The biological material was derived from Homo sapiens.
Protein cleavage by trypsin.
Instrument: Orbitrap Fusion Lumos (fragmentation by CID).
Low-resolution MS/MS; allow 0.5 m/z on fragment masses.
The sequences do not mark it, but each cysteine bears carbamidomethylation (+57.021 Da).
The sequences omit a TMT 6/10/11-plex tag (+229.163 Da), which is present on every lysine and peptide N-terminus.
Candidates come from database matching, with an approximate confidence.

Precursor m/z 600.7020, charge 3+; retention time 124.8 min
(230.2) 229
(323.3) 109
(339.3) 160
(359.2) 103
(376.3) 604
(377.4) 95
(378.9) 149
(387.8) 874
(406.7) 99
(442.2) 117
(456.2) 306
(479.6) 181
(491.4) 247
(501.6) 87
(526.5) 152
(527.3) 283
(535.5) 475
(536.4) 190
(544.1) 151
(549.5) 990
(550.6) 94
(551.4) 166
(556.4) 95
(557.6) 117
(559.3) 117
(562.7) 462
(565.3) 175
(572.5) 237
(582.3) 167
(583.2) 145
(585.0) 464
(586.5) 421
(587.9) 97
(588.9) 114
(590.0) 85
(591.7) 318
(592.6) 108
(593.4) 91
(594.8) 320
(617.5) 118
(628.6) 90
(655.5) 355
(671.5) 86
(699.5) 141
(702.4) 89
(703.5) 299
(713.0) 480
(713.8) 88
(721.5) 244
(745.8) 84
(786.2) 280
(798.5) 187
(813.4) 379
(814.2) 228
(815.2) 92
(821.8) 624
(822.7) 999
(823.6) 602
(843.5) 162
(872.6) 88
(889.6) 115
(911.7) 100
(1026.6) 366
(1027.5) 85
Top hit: ELNLVLDEIKR
P(correct): 99%
Mods: only the fixed ones | Formula: C75[13C]8H144N18[15N]2O23 | Calculated mass: 1799.0922 Da | Precursor mass error: -4.5 ppm | Matched intensity: 25% | Bond coverage: 8 of 10 | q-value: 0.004 | Source protein: Alpha-1,3-mannosyl-glycoprotein 4-beta-N-acetylglucosaminyltransferase B (MGAT4B, Q9UQ53) | Residues: 63-73 | Protein's organism: Homo sapiens | Order not fixed by the main ion series: L2-N3, I9-K10
Fragment assignments:
(230.2) 229 (?)
(323.3) 109 (y3++)
(339.3) 160 (?)
(359.2) 103 (b1)
(376.3) 604 (?)
(377.4) 95 (?)
(378.9) 149 (?)
(387.8) 874 (y4++)
(406.7) 99 (?)
(442.2) 117 (?)
(456.2) 306 (b6++)
(479.6) 181 (?)
(491.4) 247 (?)
(501.6) 87 (?)
(526.5) 152 (?)
(527.3) 283 (?)
(535.5) 475 (?)
(536.4) 190 (?)
(544.1) 151 (?)
(549.5) 990 (?)
(550.6) 94 (?)
(551.4) 166 (y7++)
(556.4) 95 (?)
(557.6) 117 (?)
(559.3) 117 (?)
(562.7) 462 (?)
(565.3) 175 (?)
(572.5) 237 (?)
(582.3) 167 (?)
(583.2) 145 (?)
(585.0) 464 (?)
(586.5) 421 (b3)
(587.9) 97 (?)
(588.9) 114 (?)
(590.0) 85 (?)
(591.7) 318 (?)
(592.6) 108 (?)
(593.4) 91 (?)
(594.8) 320 (precursor-H2O+++)
(617.5) 118 (?)
(628.6) 90 (?)
(655.5) 355 (?)
(671.5) 86 (?)
(699.5) 141 (b4)
(702.4) 89 (?)
(703.5) 299 (?)
(713.0) 480 (?)
(713.8) 88 (?)
(721.5) 244 (y10++)
(745.8) 84 (?)
(786.2) 280 (?)
(798.5) 187 (b5)
(813.4) 379 (b10++)
(814.2) 228 (?)
(815.2) 92 (?)
(821.8) 624 (?)
(822.7) 999 (?)
(823.6) 602 (?)
(843.5) 162 (?)
(872.6) 88 (?)
(889.6) 115 (y5)
(911.7) 100 (b6)
(1026.6) 366 (b7)
(1027.5) 85 (b7 M+1)